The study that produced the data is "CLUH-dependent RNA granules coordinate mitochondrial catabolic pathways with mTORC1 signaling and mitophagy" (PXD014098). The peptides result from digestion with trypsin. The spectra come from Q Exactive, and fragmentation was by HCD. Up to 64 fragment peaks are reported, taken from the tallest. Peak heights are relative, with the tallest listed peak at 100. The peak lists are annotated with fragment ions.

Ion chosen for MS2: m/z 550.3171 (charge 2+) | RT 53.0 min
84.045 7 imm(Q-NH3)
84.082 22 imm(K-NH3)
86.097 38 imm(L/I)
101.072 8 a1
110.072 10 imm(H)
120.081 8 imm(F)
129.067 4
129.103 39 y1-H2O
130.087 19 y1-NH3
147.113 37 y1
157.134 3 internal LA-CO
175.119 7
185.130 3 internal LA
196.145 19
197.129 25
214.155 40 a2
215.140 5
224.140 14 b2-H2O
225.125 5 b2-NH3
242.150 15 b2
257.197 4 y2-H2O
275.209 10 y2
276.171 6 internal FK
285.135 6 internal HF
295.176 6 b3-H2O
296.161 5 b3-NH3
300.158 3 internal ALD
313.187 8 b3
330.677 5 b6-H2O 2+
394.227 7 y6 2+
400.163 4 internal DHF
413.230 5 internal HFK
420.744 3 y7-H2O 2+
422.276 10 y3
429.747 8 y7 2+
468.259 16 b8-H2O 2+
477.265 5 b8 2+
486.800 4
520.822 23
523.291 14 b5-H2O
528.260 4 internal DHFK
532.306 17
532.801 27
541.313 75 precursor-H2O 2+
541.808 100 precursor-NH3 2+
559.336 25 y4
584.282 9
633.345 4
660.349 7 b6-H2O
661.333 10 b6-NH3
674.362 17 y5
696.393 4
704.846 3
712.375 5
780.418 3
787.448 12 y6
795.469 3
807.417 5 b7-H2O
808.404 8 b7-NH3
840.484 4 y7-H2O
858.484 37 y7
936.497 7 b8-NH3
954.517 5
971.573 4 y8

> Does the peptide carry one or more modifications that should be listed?
None.

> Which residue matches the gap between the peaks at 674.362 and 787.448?
The separation is 113.086, consistent with leucine or isoleucine (L/I) at residue mass 113.084.

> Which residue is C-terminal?
K (lysine).

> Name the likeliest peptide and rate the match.
QLALDHFKK
Reliability: 99%

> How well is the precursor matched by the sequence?
Calculated m/z 550.3166 implies an error of +1.0 ppm.